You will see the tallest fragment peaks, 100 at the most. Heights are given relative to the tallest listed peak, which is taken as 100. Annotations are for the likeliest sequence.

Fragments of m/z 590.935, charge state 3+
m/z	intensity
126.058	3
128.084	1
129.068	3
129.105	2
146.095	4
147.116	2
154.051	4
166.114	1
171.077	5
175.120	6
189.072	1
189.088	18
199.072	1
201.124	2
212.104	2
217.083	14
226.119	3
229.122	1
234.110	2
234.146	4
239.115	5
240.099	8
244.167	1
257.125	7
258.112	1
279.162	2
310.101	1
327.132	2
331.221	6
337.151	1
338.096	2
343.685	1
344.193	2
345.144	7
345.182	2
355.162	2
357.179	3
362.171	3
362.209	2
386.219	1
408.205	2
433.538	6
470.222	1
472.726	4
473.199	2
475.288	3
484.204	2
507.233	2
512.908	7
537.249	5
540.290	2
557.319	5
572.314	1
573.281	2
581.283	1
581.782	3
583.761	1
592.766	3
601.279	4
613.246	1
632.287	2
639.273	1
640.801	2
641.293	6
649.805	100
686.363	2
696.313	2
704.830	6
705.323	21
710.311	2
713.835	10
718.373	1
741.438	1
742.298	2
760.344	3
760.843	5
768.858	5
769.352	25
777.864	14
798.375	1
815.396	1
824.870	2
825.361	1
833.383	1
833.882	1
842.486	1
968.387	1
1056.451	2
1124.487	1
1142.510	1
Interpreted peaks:
y2(2+)	166.114
y1	175.120
a2	189.088
b2-H2O	199.072
b2	217.083
int QP	226.119
int EQ-H2O	240.099
int QQ	257.125
int EQ	258.112
y4(2+)	279.162
b3-H2O	327.132
y2	331.221
int PQE-H2O	337.151
y5(2+)	343.685
b3	345.144
int PQE	355.162
y6(2+)	408.205
y7(2+)	472.726
b4	473.199
int PQEE	484.204
y8(2+)	537.249
y4-NH3	540.290
y4	557.319
y9-NH3(2+)	592.766
y9(2+)	601.279
int PQEEE	613.246
y10-H2O(2+)	640.801
y10-NH3(2+)	641.293
y10(2+)	649.805
y5	686.363
y11-H2O(2+)	704.830
y11-NH3(2+)	705.323
y11(2+)	713.835
y12-H2O(2+)	768.858
y12-NH3(2+)	769.352
y12(2+)	777.864
y6-NH3	798.375
y6	815.396
y13-H2O(2+)	833.383
y13-H2O(2+) iso1	833.882
Peptide call: SEQQPQEEEEPERR
Certainty: 0.99
Other possibilities: none
Matched intensity: 73%
Bonds covered: 11 of 13
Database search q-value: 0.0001
Source protein: RalA-binding protein 1 (Ralbp1, Q62172)
Taxon: Mus musculus
Neutral mass: 1769.783 Da

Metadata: The sample was obtained from Mus musculus. Proteins were proteolysed with trypsin. Mass spectrometer Q Exactive, fragmentation HCD.